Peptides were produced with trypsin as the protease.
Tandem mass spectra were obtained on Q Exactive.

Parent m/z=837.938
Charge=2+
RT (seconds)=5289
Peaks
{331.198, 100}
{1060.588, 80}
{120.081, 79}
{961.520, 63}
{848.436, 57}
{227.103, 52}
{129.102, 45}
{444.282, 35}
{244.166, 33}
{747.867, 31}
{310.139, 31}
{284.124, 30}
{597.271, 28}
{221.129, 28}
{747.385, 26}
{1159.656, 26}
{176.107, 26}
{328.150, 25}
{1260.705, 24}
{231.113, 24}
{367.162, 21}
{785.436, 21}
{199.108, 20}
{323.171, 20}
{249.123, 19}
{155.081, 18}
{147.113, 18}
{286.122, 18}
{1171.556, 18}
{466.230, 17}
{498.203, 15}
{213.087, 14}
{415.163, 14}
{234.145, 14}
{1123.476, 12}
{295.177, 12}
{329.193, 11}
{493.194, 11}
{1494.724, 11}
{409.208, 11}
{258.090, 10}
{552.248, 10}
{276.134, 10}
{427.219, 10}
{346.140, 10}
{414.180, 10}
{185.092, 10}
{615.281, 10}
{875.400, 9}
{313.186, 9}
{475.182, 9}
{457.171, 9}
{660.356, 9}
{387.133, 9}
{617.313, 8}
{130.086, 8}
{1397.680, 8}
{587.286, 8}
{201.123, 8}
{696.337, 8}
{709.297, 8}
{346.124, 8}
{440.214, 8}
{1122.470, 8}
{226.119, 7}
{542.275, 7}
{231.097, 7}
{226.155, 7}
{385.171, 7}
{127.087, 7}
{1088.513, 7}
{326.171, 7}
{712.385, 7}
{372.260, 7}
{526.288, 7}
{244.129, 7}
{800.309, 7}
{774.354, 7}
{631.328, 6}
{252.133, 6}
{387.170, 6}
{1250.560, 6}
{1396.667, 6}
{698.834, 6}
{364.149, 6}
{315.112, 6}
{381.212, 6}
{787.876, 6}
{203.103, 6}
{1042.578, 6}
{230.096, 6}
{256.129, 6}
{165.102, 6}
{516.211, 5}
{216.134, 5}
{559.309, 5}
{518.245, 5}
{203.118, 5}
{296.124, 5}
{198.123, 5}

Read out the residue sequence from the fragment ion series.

The neutral mass is 1673.861 Da for the 2+ precursor at m/z 837.938.

y ladder from the C-terminus, baseline water + proton = 19.018:
y1 147.113: +128.095 = K
y2 234.145: +87.032 = S
y3 331.198: +97.053 = P
y4 444.282: +113.084 = L/I
y5 559.309: +115.027 = D
y6 660.356: +101.047 = T
y7 747.385: +87.029 = S
y8 848.436: +101.051 = T
y9 961.520: +113.084 = L/I
y10 1060.588: +99.068 = V
y11 1159.656: +99.068 = V
y12 1260.705: +101.049 = T
Beyond the last y ion, up to the whole peptide (MH+): 414.16 = an unread stretch

b series, N-terminal end first, starting from the mass of a proton (1.007):
b? 286.122: +285.115 = an unread stretch
b? 415.163: +129.041 = E
b? 516.211: +101.048 = T
b? 615.281: +99.070 = V

The steps fix [285.115]ETVVLTSTDLPSK, where a mass stands for residues that they leave open. Read L as L or I.

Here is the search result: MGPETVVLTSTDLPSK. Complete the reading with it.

- MGP: calculated 285.115, observed 285.115
Total: 1673.855 Da calculated, 1673.861 Da from the precursor.

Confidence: firm
Labelled peaks:
mz,ion
331.198,y_3
1060.588,y_10
961.520,y_9
848.436,y_8
129.102,y_1-H2O
444.282,y_4
310.139,internal-PET-H2O
284.124,internal-GPE
597.271,b_6-H2O
747.385,y_7
1159.656,y_11
328.150,internal-PET
1260.705,y_12
147.113,y_1
286.122,b_3
498.203,b_5-H2O
415.163,b_4
234.145,y_2
427.219,internal-PETV
615.281,b_6
313.186,y_3-H2O
660.356,y_6
130.086,y_1-NH3
587.286,a_6
696.337,b_7-H2O
385.171,internal-GPET
326.171,internal-DLP
526.288,internal-PETVV
387.170,a_4
1042.578,y_10-H2O
516.211,b_5
216.134,y_2-H2O
559.309,y_5